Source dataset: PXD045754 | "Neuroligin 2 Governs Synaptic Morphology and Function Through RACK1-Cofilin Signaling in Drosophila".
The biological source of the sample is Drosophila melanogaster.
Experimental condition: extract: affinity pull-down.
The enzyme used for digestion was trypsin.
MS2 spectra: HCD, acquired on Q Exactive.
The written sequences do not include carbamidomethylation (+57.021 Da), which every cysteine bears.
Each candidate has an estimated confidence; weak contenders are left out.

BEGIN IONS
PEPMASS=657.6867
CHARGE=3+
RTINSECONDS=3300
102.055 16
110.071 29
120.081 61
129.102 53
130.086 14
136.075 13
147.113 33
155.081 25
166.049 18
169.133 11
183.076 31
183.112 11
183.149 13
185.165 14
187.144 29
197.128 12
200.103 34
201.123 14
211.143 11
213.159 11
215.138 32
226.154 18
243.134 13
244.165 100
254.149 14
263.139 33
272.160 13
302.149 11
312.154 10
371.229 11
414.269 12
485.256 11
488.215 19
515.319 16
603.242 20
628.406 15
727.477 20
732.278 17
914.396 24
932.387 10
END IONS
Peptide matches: {"AQPGFGEDEVTIVLTGLPK": 0.90}
Modified residues: none; Explained intensity: 59%; Bonds covered: 7 of 18; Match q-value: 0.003; Precursor neutral mass: 1970.038 Da
Labelled peaks:
- 244.165: y2
- 120.081: F immonium
- 129.102: y1-H2O
- 200.103: b2
- 147.113: y1
- 183.076: b2-NH3
- 603.242: int(PGFGED)
- 727.477: y7
- 488.215: int(PGFGE)
- 226.154: y2-H2O
- 515.319: y5
- 102.055: E immonium
- 628.406: y6
- 254.149: int(LTG-H2O)
- 130.086: y1-NH3
- 272.160: int(LTG)
- 414.269: y4
- 302.149: int(PGF)
- 371.229: int(VLTG)